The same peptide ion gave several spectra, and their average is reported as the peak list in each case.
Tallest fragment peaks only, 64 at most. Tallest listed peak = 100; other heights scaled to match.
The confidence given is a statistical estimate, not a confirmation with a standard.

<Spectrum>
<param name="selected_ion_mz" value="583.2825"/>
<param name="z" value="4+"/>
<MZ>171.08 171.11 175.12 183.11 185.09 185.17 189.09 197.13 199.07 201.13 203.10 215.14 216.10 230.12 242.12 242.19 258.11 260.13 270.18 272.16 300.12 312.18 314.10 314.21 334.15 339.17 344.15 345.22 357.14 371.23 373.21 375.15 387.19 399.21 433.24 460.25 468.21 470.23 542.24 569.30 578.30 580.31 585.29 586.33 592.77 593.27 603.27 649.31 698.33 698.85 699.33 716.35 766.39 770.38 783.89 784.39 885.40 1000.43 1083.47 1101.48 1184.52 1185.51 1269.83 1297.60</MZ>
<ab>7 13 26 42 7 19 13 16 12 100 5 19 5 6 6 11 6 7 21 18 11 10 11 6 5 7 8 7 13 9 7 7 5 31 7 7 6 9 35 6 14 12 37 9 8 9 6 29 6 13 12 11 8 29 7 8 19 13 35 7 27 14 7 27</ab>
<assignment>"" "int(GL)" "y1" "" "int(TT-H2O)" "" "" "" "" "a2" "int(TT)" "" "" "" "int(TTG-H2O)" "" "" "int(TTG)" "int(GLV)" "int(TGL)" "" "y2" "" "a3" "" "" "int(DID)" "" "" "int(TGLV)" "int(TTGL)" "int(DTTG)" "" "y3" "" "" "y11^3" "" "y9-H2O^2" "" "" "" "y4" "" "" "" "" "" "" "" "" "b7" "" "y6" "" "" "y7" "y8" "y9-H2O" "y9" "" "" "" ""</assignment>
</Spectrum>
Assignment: LDIDTTGLVLM(+57.02)TDDGQWSHR [low] / (+57.02)-LDIDTTGLVLMTDDGQWSHR [low]
These differ only in where the modification sits.
Species: Escherichia coli

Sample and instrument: This sample is of Escherichia coli origin. For these spectra the fragmentation method was HCD.